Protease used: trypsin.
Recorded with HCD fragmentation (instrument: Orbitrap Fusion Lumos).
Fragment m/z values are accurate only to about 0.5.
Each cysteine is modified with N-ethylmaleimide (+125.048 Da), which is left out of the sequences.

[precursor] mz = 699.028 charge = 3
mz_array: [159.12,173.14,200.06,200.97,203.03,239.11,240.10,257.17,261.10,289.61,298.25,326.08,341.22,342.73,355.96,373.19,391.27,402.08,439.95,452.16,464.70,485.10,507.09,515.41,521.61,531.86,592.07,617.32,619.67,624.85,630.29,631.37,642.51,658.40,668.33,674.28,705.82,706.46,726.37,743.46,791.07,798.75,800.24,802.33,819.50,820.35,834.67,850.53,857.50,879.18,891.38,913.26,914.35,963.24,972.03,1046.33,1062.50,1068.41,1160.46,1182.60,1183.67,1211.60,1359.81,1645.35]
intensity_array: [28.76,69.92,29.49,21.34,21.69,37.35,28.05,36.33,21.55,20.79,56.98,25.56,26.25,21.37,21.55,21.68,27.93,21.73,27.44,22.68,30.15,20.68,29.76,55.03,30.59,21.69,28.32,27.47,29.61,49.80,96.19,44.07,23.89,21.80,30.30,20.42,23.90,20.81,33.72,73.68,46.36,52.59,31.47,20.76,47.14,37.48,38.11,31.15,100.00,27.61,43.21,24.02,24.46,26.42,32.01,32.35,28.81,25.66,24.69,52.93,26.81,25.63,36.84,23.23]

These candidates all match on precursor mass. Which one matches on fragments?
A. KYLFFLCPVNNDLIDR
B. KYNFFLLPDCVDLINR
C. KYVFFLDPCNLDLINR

Answer: C
The counts of b and y ions that match are 4 for A, 5 for B and 15 for C.

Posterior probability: 99%
Fragment assignments:
m/z 373.19: b3-H2O
m/z 391.27: b3
m/z 515.41: y4
m/z 592.07: y9++
m/z 619.67: b9++
m/z 630.29: y5
m/z 631.37: y5 iso1
m/z 705.82: y11++
m/z 743.46: y6
m/z 791.07: b12++
m/z 857.50: y7
m/z 1182.60: y9
m/z 1183.67: y9 iso1